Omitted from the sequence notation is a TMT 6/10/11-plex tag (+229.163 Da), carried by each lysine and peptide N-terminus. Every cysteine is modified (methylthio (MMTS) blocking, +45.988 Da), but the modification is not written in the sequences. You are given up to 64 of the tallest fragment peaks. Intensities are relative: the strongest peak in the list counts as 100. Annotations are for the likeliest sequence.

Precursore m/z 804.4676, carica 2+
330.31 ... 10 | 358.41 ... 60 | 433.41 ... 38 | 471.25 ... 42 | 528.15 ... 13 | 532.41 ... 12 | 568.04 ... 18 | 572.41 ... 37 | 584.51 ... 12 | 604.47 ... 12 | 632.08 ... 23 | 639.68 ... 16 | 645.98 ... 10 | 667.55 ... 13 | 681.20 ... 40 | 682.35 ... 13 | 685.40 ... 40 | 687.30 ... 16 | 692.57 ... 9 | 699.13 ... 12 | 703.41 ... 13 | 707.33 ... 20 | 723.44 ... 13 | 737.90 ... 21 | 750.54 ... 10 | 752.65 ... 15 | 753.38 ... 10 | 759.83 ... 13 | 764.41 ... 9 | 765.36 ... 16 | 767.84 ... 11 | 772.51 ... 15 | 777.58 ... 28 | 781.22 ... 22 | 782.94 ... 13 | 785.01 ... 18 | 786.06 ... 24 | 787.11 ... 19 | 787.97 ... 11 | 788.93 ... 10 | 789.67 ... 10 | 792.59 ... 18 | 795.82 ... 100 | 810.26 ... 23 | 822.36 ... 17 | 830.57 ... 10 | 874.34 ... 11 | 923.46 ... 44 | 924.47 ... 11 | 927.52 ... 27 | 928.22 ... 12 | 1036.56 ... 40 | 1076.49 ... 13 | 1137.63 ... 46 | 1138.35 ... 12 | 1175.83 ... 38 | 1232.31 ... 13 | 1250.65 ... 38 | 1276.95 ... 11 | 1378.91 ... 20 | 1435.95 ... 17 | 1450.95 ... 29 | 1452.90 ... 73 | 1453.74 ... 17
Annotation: y2 +GK (433.41) | y3 +V (532.41) | y4 +C (681.20) | y5 +E (810.26) | y6 +L (923.46) | y7 +L (1036.56) | y8 +T (1137.63) | y9 +I (1250.65) | b2 +QI (471.25) | b3 +T (572.41) | b4 +L (685.40) | b6 +LE (927.52) | b7 +C (1076.49) | a1 (330.31) | parent-H2O++ (795.82) | y4 M+1 (682.35) | y6 M+1 (924.47)
Best match: QITLLECVGK (high, 99%)
Formula: C65[13C]8H128N14[15N]2O19S2
Error: +0.9 ppm
Intensity explained: 41%
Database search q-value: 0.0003
Organism: Homo sapiens
Neutral mass: 1606.921 Da
Residues the ladder does not order: G9-K10

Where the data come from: Material from Homo sapiens was analysed. Protease used: trypsin. Fragmentation: CID; instrument: Orbitrap Fusion. Low-resolution MS/MS; allow 0.5 m/z on fragment masses.